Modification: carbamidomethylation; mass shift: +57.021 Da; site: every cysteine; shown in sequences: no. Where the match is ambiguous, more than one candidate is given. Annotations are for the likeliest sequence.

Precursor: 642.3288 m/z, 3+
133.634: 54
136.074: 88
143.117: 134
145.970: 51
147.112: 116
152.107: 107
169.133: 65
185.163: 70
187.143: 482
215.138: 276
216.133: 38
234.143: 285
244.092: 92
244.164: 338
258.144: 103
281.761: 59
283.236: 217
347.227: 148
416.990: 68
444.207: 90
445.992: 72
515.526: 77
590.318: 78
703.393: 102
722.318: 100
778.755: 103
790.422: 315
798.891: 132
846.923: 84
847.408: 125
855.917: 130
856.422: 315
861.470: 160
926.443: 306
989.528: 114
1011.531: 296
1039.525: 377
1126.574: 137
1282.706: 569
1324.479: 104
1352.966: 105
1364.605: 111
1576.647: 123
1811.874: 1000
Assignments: 147.112 -> y(1) +K | 234.143 -> y(2) +S | 347.227 -> y(3) +L | 590.318 -> y(5) +QD | 703.393 -> y(6) +L | 790.422 -> y(7) +S | 861.470 -> y(8) +A | 989.528 -> y(9) +Q | 1126.574 -> y(10) +H | 798.891 -> y(14)++ | 855.917 -> y(15)++ +N | 1811.874 -> y(16) +T | 215.138 -> b(2) +LT | 444.207 -> b(4) +ND | 216.133 -> y(2)-H2O | 846.923 -> y(15)-H2O++ | 847.408 -> y(15)-NH3++ | 187.143 -> a(2) | 244.092 -> internal-QD
Best hit: LTNDLQNHQASLQDLSK, 99%
Elemental formula: C80H133N25O30; Monoisotopic mass: 1923.9650 Da; Precursor mass error: -0.2 ppm; Bonds covered: 13 of 16; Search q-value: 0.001; From protein: Uncharacterized protein (GSPATT00013815001, A0D5R8); Location: 154-170; Precursor neutral mass: 1923.965 Da; Order taken from the database: L5-N7, Q13-D14

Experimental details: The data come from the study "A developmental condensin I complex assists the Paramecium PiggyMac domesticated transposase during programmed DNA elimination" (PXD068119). Biological source: Paramecium tetraurelia. Proximity-labelled proteins separated in gel; plugs destained, reduced (DTT), alkylated (IAA), trypsin digested, ZipTip desalted; nano-LC C18 98-min gradient on Q Exactive Plus, positive mode, Top20 HCD DDA. Protein digestion was performed with trypsin.